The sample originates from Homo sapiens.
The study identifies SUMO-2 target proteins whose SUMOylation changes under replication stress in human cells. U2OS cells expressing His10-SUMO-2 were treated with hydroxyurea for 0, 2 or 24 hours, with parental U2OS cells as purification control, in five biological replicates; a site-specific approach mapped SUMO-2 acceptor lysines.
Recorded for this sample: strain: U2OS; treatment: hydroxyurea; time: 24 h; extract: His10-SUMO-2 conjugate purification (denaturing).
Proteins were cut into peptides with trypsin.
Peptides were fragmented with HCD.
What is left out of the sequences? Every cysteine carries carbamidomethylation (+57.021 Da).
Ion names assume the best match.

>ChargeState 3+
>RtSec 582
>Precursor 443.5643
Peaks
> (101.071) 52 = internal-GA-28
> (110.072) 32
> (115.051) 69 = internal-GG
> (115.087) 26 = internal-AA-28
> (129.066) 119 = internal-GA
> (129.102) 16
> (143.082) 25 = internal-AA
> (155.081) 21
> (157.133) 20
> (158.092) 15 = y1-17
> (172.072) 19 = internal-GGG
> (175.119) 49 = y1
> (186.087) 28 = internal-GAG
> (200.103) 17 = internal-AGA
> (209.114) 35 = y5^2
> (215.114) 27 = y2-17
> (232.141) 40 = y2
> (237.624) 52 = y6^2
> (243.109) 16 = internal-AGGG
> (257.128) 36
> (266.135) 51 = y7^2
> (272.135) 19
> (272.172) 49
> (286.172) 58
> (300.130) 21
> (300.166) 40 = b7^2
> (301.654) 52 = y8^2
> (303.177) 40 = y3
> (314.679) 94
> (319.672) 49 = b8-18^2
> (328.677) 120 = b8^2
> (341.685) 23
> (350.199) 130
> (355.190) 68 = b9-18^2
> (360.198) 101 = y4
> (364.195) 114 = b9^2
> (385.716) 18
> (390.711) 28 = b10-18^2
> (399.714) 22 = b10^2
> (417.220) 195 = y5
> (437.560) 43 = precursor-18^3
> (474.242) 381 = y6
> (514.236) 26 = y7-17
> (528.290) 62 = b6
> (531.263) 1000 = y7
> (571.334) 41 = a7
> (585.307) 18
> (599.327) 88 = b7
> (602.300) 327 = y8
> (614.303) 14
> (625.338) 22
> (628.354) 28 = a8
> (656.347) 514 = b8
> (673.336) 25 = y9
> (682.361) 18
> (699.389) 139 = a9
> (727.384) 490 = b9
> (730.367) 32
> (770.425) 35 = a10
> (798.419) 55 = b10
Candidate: SRGGLGAGAAGGGGAGR [0.99]
Calculated mass: 1327.6705 Da | Error: +0.4 ppm | Intensity explained: 88% | Bond coverage: 11 of 16 | Taxon: Homo sapiens | Stretches of unproven order: S1-G6